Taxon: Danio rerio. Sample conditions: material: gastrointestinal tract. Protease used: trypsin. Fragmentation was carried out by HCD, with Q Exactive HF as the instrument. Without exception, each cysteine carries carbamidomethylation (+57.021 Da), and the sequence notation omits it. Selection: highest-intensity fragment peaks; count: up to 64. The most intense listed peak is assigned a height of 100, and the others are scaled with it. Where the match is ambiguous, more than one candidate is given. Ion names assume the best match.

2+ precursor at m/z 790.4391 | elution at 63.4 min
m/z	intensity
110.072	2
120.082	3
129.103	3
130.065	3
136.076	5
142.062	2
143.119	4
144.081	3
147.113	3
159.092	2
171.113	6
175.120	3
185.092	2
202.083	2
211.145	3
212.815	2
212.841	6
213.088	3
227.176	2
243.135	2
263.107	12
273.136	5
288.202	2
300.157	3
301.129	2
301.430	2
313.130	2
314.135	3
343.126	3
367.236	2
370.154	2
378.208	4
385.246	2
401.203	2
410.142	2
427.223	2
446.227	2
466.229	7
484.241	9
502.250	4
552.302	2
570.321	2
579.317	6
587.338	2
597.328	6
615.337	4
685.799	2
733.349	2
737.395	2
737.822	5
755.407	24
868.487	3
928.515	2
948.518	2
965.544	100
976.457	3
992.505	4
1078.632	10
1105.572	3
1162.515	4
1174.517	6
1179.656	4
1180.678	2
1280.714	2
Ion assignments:
- 175.120: y1 +R
- 288.202: y2 +L
- 755.407: y7
- 378.208: y7++
- 868.487: y8 +L
- 965.544: y9 +P
- 1078.632: y10 +L
- 1179.656: y11 +T
- 1280.714: y12 +T
- 171.113: b2 +GI
- 300.157: b3 +E
- 401.203: b4 +T
- 502.250: b5 +T
- 615.337: b6 +L
- 737.395: y7-H2O
- 948.518: y9-NH3
- 484.241: b5-H2O
- 597.328: b6-H2O
- 143.119: a2
- 587.338: a6
- 185.092: internal PS
- 211.145: internal LP
- 243.135: internal IE
Likeliest peptide: GIETTLPLPPSGELR (0.99)
Modifications: none
Calculated monoisotopic mass: 1578.8617 Da
Mass error: +1.2 ppm
Share of listed intensity explained: 61%
Bonds covered: 9 of 14
From protein: Collagen alpha-1(XII) chain isoform X5 (col12a1a, A0AB32TD50)
Taxon: Danio rerio
Observed mass: 1578.864 Da